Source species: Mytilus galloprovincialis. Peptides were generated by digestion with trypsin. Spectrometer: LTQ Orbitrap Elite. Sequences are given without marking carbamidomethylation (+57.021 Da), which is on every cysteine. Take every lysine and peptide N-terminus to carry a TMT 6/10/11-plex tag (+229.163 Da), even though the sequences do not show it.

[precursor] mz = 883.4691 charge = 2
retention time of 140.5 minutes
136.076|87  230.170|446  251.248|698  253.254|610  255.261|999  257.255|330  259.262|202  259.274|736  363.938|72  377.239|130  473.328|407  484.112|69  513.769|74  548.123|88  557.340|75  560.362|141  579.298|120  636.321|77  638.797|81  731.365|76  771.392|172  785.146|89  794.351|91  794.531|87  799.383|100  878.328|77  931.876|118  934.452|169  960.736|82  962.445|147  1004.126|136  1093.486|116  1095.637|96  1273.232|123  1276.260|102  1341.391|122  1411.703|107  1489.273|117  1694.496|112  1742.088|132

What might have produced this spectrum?
FSDGYYMLSPK - 0.99

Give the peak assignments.
230.170 [whole tag]; 473.328 [y2]; 771.392 [a5]; 934.452 [a6]; 962.445 [b6]; 560.362 [y3]; 377.239 [b1]; 579.298 [b3]; 1093.486 [b7]; 799.383 [b5]; 136.076 [imm. Y]; 636.321 [b4]

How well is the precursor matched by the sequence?
Taking 883.4654 as the calculated m/z, the error equals +4.2 ppm.

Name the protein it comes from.
Uncharacterized protein (MGAL_10B026612, A0A8B6GEI5), residues 406 to 416.